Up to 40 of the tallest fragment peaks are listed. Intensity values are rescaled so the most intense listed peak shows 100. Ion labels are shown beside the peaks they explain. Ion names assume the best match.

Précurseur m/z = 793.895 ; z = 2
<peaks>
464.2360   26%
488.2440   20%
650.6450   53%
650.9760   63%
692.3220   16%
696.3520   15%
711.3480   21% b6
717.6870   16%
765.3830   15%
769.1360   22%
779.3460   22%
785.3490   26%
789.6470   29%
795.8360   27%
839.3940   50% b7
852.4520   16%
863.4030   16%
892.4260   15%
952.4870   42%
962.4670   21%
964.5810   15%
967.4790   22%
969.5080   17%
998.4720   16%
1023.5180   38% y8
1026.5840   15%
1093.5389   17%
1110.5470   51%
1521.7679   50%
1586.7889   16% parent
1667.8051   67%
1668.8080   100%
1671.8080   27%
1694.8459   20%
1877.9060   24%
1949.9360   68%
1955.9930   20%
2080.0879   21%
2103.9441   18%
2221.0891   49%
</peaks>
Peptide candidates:
* KSKM[+31.9898]GFQEMVEIK (0.25)

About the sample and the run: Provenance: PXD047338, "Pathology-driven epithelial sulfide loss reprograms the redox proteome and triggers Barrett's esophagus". Organism: Homo sapiens. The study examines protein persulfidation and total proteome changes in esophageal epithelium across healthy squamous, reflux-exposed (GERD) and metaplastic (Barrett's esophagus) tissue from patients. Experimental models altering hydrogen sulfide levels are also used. Biopsies lysed in HEN buffer with NBF-Cl; persulfidated proteins enriched (dimedone-based switch) or total proteome after methanol/chloroform precipitation; trypsin digestion, HLB desalting; nanoLC C18 gradient, timsTOF Pro 2 PASEF DDA; PEAKS Online. Experimental condition: material: esophageal biopsy. Cleaved with trypsin. The instrument in this experiment was timsTOF Pro 2.